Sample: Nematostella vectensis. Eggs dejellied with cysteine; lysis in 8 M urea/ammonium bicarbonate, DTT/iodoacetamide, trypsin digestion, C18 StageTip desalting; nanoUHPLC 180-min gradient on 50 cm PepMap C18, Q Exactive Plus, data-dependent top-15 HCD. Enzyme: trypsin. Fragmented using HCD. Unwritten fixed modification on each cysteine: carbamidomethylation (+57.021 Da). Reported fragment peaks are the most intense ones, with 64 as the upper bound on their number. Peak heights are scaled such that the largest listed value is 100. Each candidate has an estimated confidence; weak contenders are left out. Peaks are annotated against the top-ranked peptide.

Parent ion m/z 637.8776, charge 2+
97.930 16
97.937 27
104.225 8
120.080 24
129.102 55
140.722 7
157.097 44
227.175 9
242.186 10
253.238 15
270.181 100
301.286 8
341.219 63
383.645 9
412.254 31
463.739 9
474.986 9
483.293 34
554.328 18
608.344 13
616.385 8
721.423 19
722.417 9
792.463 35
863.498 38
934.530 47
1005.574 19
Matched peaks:
m/z 608.344: y6
m/z 721.423: y7
m/z 792.463: y8
m/z 863.498: y9
m/z 934.530: y10
m/z 1005.574: y11
m/z 157.097: b1
m/z 270.181: b2
m/z 341.219: b3
m/z 412.254: b4
m/z 483.293: b5
m/z 554.328: b6
m/z 129.102: a1
m/z 242.186: a2
Peptide matches:
* [Carbamyl]-LLAAAALAGYGIK - 90%
Modified residues: carbamylation on the N-terminus; Chemical formula: C59H99N15O16; Calculated monoisotopic mass: 1273.7394 Da; Share of listed intensity explained: 77%; Bond coverage: 7 of 12; Protein: Prohibitin (NEMVEDRAFT_v1g242223, A7S1L7); Location: 25-37; Measured neutral mass: 1273.741 Da; Stretches of unproven order: A8-K13